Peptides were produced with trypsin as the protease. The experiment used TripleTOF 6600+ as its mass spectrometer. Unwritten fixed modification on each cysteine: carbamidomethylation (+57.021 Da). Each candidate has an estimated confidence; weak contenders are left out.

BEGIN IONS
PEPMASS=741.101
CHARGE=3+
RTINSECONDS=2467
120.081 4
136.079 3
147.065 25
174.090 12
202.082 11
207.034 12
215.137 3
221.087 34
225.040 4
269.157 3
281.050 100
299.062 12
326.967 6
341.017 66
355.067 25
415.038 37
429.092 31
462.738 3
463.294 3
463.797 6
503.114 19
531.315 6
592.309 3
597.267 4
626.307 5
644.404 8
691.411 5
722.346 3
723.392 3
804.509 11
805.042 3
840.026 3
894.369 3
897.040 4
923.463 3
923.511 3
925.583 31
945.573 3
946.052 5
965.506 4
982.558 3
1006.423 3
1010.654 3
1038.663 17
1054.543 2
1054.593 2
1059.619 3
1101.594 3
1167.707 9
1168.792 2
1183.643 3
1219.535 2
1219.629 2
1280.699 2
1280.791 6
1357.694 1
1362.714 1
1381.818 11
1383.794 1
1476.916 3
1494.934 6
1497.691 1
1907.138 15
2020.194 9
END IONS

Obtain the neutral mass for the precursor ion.
(m/z − 1.00728) × 3 = 2220.281 Da.

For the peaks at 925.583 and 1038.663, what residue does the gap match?
Gap 113.080: leucine or isoleucine (L/I), residue mass 113.084.

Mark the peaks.
174.090: a_2
202.082: b_2
463.294: y_8++
531.315: y_4
597.267: b_6-NH3
644.404: y_5
691.411: y_12++
804.509: y_14++
840.026: y_15++
897.040: y_16++
923.511: b_9-H2O
925.583: y_8
945.573: y_17-NH3++
1038.663: y_9
1054.593: b_10
1167.707: y_10
1183.643: b_11
1280.791: y_11
1381.818: y_12
1476.916: y_13-H2O
1494.934: y_13
1907.138: y_17
2020.194: y_18

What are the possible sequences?
1) NSINNALLTLEIPALIDKLR, very strong, 99%

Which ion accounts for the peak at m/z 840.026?
m/z 840.026 is assigned as y_15++, that is, the last 15 residues (ALLTLEIPALIDKLR), charge 2+.

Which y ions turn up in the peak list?
y4, y5, y8, y9, y10, y11, y12, y13, y14, y15, y16, y17 and y18.

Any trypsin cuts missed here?
Missed after K18; count 1.